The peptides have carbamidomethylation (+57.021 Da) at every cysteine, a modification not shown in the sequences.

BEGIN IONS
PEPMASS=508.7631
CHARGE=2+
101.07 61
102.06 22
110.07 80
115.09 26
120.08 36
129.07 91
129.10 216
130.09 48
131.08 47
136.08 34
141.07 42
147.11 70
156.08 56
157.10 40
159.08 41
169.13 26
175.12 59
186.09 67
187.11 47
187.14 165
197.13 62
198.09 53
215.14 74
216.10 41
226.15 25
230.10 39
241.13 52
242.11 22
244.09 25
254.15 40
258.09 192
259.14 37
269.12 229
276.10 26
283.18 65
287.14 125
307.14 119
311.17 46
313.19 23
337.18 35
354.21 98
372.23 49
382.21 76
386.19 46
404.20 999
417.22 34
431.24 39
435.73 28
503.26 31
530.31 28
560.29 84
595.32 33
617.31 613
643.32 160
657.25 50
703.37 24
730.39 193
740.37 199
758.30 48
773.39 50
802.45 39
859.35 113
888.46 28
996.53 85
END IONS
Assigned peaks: y1 +K at 147.11; y2 +C at 307.14; y3 +P at 404.20; y4 +V at 503.26; y5 +G at 560.29; y6 +G at 617.31; y7 +I at 730.39; y9 +GT at 888.46; b2 +AG at 129.07; b3 +G at 186.09; b4 +T at 287.14; y1-H2O at 129.10; y1-NH3 at 130.09; y3-H2O at 386.19; y9-H2O++ at 435.73; b4-H2O at 269.12; b5-H2O at 382.21; b8-H2O at 595.32; a2 at 101.07; a4 at 259.14; int(GT-CO) at 131.08; int(GT-H2O) at 141.07; int(GV) at 157.10; int(GT) at 159.08; int(VP-CO) at 169.13; int(TI-CO) at 187.14; int(VP) at 197.13; int(GGT-H2O) at 198.09; int(TI) at 215.14; int(GGT) at 216.10; int(PC-CO) at 230.10; int(GVP) at 254.15; int(PC) at 258.09; int(GGVP) at 311.17
Candidate peptides:
1) AGGTIGGVPCK 0.99
Chemical formula: C42H73N13O14S
Mass error: -0.4 ppm
Backbone bonds with an ion: 9 of 10
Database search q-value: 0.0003
Organism: Trypanosoma brucei
Measured neutral mass: 1015.512 Da
Order not fixed by the main ion series: A1-G2

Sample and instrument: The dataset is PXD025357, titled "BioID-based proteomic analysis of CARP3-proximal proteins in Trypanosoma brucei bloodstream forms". Sampled organism(s): Trypanosoma brucei. Experimental condition: material: cells; time: bloodstream form. Digestion protease: trypsin. MS used: Q Exactive. Multiply charged fragments may be listed at their singly charged m/z, since the data were charge-deconvoluted.